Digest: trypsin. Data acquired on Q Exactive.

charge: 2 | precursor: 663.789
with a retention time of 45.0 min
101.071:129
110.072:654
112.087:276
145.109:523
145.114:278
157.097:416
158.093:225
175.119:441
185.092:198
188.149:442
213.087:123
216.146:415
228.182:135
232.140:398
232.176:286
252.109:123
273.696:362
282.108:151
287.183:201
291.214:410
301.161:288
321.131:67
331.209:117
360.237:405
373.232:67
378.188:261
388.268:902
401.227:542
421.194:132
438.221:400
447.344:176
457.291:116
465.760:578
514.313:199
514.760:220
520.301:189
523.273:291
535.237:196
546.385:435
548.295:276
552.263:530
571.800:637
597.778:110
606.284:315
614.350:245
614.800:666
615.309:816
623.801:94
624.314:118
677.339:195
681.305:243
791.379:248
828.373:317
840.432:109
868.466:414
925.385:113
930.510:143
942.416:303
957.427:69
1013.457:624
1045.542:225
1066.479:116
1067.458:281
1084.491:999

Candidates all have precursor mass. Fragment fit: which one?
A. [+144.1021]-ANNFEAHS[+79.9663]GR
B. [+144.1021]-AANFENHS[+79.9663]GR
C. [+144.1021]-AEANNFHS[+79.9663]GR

The answer is B. Ion matches (b and y): 4 for A, 8 for B and 4 for C.

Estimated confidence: 99%
Assignments:
| m/z | ion |
|---|---|
| 110.072 | H immonium |
| 112.087 | R-17 immonium |
| 145.109 | intact tag |
| 158.093 | y1-17 |
| 175.119 | y1 |
| 188.149 | a1 |
| 216.146 | b1 |
| 232.140 | y2 |
| 287.183 | b2 |
| 301.161 | y3-98 |
| 373.232 | a3 |
| 401.227 | b3 |
| 438.221 | y4-98 |
| 520.301 | a4 |
| 548.295 | b4 |
| 552.263 | y5-98 |
| 614.800 | precursor-98^2 |
| 677.339 | b5 |
| 681.305 | y6-98 |
| 791.379 | b6 |
| 828.373 | y7-98 |
| 942.416 | y8-98 |
| 1013.457 | y9-98 |